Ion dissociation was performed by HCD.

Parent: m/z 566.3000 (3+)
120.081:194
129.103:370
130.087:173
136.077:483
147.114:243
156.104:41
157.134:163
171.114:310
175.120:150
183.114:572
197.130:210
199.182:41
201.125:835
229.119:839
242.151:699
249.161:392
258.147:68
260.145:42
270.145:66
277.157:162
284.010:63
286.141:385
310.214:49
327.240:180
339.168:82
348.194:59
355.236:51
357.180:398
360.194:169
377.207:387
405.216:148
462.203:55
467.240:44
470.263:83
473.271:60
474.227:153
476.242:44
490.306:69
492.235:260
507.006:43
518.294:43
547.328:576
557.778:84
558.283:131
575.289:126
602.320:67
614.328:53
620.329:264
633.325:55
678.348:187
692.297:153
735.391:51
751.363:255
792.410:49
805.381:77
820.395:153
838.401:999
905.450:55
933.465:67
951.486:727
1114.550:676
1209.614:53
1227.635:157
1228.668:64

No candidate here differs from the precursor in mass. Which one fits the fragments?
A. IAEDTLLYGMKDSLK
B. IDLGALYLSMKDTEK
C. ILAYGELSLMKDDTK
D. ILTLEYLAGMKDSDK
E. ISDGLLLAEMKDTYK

B

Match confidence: confident
Identified fragments:
y1 147.11
y3 377.21
y4 492.24
y5 620.33
y6 751.36
y7 838.40
y8 951.49
y8²⁺ 476.24
y9 1114.55
y9²⁺ 557.78
y10 1227.64
y10²⁺ 614.33
y12²⁺ 678.35
y14²⁺ 792.41
b2 229.12
b5 470.26
y1-H2O 129.10
y1-NH3 130.09
y2-H2O 258.15
y4-H2O 474.23
y5-H2O 602.32
y7-H2O 820.40
y8-H2O 933.47
y8-H2O²⁺ 467.24
y10-H2O 1209.61
a2 201.13
int(LG) 171.11
int(LGA) 242.15
int(LY-CO) 249.16
int(MK) 260.15
int(LY) 277.16
int(DLG) 286.14
int(ALY) 348.19
int(LGAL) 355.24
int(DLGA) 357.18
int(GALY) 405.22
int(SMKD) 462.20
Y immonium 136.08